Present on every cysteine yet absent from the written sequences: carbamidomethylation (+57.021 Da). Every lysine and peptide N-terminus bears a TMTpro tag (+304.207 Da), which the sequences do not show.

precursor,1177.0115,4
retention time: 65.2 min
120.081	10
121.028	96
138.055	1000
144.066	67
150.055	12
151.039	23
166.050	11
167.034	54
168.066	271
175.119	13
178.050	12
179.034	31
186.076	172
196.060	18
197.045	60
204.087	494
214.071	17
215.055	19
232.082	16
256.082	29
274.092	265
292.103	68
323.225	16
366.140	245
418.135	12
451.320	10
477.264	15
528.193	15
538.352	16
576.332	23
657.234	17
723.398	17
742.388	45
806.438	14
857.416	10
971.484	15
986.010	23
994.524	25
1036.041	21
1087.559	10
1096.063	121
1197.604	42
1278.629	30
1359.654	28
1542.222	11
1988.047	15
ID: LANLTQGEDQYYLR carrying about 2717 Da of N-glycan of unsettled composition
Match confidence: 90%
Measured neutral mass: 4704.017 Da
Peak identities:
HexNAc fragment 138.055
HexNAc 204.087
HexNAc-2H2O 168.066
NeuAc-H2O 274.092
HexHexNAc 366.140
HexNAc-H2O 186.076
Y1^2 1096.063
NeuAc 292.103
HexNAc fragment 144.066
y5 742.388
Y2^2 1197.604
Y3^2 1278.629
Y4^2 1359.654
Y0^2 994.524
HexHexNAcNeuAc 657.234
Hex2HexNAc 528.193
Y0 1988.047
y1 175.119
y6 857.416

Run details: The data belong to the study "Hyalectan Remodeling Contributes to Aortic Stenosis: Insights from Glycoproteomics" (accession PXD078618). The analysed material came from Homo sapiens. Peptides were generated by digestion with trypsin. The measurements used Orbitrap Ascend as the mass spectrometer and HCD for fragmentation.